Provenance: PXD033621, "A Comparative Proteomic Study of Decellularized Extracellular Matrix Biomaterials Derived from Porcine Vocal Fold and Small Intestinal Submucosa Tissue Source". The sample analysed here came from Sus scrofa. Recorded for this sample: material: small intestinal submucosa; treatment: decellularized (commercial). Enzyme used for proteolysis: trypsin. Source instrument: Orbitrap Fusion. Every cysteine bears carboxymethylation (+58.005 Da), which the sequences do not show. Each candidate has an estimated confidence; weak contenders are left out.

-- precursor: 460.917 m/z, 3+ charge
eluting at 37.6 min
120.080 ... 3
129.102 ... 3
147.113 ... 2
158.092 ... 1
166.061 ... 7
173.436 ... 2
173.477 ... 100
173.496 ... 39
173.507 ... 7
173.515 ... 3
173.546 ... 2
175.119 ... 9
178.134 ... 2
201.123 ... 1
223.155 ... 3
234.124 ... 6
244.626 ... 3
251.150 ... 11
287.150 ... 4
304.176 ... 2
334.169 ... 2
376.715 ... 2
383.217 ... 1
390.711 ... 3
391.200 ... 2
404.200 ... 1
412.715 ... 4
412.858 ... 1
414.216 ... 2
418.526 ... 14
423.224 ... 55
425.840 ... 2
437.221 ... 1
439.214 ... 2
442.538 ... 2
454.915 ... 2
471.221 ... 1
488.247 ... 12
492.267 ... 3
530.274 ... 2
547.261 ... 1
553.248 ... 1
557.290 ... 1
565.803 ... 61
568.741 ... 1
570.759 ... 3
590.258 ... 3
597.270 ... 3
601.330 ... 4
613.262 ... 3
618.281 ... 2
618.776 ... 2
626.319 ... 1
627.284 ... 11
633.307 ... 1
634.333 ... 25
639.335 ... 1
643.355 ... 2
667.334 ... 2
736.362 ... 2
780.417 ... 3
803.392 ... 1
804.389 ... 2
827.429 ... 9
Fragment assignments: immonium F 120.080 | y1-NH3 158.092 | y1 175.119 | a2 223.155 | y4++ 244.626 | b2 251.150 | b6++ 390.711 | y7++ 414.216 | y10+++ 423.224 | precursor-H2O+++ 454.915 | y4-NH3 471.221 | y4 488.247 | y8++ 492.267 | internal FRPE 530.274 | y9-NH3++ 557.290 | y9++ 565.803 | y5 601.330 | y10++ 634.333 | b6 780.417 | y7 827.429
Matches: {"IHFRPELPSER": "99%"}
Modifications: none | Chemical formula: C62H97N19O17 | Calculated mass: 1379.7310 Da | Explained intensity: 45% | Cleavages seen: 7 of 10 | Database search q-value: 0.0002